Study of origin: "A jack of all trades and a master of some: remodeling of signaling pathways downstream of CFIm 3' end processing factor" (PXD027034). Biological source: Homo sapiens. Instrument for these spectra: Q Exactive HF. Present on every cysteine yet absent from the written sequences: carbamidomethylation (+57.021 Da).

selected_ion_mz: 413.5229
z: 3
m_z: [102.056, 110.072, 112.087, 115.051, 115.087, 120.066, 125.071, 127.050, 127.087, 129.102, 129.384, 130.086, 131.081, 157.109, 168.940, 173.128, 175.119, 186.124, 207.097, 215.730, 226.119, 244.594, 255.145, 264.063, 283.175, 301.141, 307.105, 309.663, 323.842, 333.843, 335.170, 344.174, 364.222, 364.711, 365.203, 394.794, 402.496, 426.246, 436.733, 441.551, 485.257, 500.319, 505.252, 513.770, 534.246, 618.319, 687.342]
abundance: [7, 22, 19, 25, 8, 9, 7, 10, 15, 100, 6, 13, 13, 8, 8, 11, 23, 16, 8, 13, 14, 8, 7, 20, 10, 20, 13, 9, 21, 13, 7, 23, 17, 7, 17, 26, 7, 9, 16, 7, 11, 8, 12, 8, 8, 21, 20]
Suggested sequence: GGGPGKS(ph)PTRGST
Estimated confidence: confident
Modifications: phosphorylation on S7 | Molecular formula: C46H80N17O21P | Bond coverage: 5 of 12 | Protein's organism: Homo sapiens
Peak annotations: 102.06 [y1-H2O], 112.09 [immonium R-NH3], 115.05 [b2], 120.07 [y1], 207.10 [y2], 283.18 [internal PGK], 309.66 [y6^2+], 344.17 [y7-H3PO4^2+], 436.73 [y9-H3PO4^2+], 485.26 [y10-H3PO4^2+], 513.77 [y11-H3PO4^2+], 534.25 [y10^2+], 618.32 [y6], 687.34 [y7-H3PO4]